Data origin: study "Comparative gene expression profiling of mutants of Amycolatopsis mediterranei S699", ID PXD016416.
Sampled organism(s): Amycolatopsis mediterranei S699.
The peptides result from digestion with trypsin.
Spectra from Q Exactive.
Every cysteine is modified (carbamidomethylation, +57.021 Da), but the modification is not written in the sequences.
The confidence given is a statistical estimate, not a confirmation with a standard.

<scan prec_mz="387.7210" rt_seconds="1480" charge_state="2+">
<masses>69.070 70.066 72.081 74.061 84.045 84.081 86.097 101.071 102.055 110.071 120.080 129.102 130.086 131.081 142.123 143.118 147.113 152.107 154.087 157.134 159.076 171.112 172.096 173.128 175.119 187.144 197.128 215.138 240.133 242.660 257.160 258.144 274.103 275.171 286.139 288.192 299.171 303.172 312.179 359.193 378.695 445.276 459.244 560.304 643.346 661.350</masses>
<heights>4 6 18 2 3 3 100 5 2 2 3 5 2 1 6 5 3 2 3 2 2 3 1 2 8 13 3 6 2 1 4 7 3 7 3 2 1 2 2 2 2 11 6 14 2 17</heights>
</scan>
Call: ITDGLQK
How sure: confident
Competing matches: none found
Theoretical neutral mass: 773.4283 Da | Precursor mass error: -1.1 ppm | Cleavages seen: 5 of 6 | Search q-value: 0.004 | Taxon: Amycolatopsis mediterranei | Precursor neutral mass: 773.427 Da | Stretches of unproven order: G4-L5
Annotation: imm T (74.061) | imm Q-NH3 (84.045) | imm K-NH3 (84.081) | imm L/I (86.097) | imm Q (101.071) | y1-H2O (129.102) | y1-NH3 (130.086) | internal GL-CO (143.118) | y1 (147.113) | internal GL (171.112) | a2 (187.144) | b2-H2O (197.128) | b2 (215.138) | y2-H2O (257.160) | y2-NH3 (258.144) | internal TDG (274.103) | y2 (275.171) | internal DGL (286.139) | internal GLQ (299.171) | y4 (445.276) | y5 (560.304) | y6-H2O (643.346) | y6 (661.350)